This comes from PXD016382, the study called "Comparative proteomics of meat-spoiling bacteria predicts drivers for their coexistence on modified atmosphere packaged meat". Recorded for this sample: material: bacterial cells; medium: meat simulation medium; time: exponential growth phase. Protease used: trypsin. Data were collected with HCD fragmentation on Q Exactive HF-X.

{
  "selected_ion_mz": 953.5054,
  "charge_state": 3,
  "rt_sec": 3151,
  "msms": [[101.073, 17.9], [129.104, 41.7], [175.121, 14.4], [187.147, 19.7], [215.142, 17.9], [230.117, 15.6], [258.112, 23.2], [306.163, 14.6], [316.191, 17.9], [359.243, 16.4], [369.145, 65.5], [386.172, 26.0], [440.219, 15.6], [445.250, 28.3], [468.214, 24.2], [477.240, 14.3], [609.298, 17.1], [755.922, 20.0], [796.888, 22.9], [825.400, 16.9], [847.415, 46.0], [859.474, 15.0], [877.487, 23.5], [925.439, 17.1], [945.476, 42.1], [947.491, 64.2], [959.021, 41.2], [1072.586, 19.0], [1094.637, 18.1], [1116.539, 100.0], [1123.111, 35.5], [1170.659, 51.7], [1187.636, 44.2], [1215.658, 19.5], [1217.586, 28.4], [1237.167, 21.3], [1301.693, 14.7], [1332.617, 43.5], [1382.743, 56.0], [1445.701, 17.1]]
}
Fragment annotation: {"101.073": "a1", "175.121": "y1", "230.117": "a2", "258.112": "b2", "359.243": "y3", "369.145": "b3-17", "386.172": "b3", "468.214": "b4-17", "755.922": "y14^2", "859.474": "y8", "877.487": "y17^2", "925.439": "b8-17", "947.491": "p-18^3", "959.021": "y18^2", "1072.586": "y20^2", "1123.111": "y21^2", "1170.659": "y11", "1187.636": "y22^2", "1237.167": "y23^2", "1382.743": "y13"}
Shortlist:
1. QEQVETNIYGSVKPDPTLSQAVDIAR [confident]
Modified residues: none
Cleavages seen: 13 of 25
Order taken from the database: Q1-E2, N7-I8, G10-V12, P14-D15, P16-L18, S19-D23, I24-A25
Likely also present: TITFLDTPGHAAFTEMR, 2+, precursor 954.48. Ions: b2 215.142, y2 306.163, b3 316.191, y7 825.400, y10 1116.539, y11 1217.586, y12 1332.617, y13 1445.701